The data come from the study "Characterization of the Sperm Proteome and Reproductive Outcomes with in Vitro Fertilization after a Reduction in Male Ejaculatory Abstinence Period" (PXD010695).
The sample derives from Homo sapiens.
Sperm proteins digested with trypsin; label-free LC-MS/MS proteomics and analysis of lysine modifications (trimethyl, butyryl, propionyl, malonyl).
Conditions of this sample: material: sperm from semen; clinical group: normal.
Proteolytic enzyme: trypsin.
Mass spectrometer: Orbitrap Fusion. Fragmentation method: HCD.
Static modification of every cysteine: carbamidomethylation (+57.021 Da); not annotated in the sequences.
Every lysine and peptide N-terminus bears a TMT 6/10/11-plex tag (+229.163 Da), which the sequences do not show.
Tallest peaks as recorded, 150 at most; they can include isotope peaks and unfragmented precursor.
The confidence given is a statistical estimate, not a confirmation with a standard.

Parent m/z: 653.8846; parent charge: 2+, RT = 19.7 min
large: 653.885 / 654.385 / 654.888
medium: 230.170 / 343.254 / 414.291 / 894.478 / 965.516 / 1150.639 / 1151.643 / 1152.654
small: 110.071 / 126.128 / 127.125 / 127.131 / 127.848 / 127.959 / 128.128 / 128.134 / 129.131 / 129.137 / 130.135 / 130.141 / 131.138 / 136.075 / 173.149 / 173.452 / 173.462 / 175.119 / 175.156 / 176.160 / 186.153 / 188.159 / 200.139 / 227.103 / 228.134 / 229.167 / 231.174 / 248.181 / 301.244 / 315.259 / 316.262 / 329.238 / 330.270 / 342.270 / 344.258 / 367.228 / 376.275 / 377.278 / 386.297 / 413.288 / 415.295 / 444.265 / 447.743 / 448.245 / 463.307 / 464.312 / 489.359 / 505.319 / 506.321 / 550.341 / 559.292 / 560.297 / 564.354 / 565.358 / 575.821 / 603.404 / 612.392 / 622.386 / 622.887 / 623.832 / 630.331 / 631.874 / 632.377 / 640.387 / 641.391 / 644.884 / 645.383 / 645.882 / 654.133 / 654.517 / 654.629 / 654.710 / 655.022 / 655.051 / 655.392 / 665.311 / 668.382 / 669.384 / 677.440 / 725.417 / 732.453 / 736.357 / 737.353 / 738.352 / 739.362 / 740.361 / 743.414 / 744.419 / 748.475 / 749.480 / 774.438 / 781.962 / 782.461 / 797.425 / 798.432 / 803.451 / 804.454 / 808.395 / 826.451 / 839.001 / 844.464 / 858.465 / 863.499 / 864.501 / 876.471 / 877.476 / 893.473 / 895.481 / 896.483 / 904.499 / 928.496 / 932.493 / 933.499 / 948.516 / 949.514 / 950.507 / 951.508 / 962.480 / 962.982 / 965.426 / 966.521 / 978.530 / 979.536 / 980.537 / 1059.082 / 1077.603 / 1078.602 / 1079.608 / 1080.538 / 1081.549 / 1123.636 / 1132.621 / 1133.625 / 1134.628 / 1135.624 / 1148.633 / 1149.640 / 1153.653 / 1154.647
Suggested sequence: VDDALTSK, secure
Modifications: only the fixed ones
Chemical formula: C51[13C]8H101N11[15N]2O19
Theoretical neutral mass: 1305.7546 Da
Precursor error: +0.1 ppm
Share of listed intensity explained: 31%
Source protein: Adenosine deaminase domain-containing protein 1 (ADAD1, Q96M93)
Species: Homo sapiens
Order not shown by the fragments: none
Explained peaks:
* 376.275 = y1
* 463.307 = y2
* 564.354 = y3
* 677.440 = y4
* 748.475 = y5
* 863.499 = y6
* 978.530 = y7
* 329.238 = b1
* 444.265 = b2
* 559.292 = b3
* 630.331 = b4
* 743.414 = b5
* 844.464 = b6
* 826.451 = b6-H2O
* 301.244 = a1
* 644.884 = precursor-H2O++
* 653.885 = precursor++
* 230.170 = tag ion
* 126.128 = tag reporter
* 127.125 = tag reporter
* 127.131 = tag reporter
* 128.128 = tag reporter
* 128.134 = tag reporter
* 129.131 = tag reporter
* 129.137 = tag reporter
* 130.135 = tag reporter
* 130.141 = tag reporter
* 131.138 = tag reporter
* 231.174 = tag ion isotope
* 377.278 = y1 isotope
* 464.312 = y2 isotope
* 560.297 = b3 isotope
* 565.358 = y3 isotope
* 744.419 = b5 isotope
* 749.480 = y5 isotope
* 864.501 = y6 isotope
* 979.536 = y7 isotope
* 980.537 = y7 2nd isotope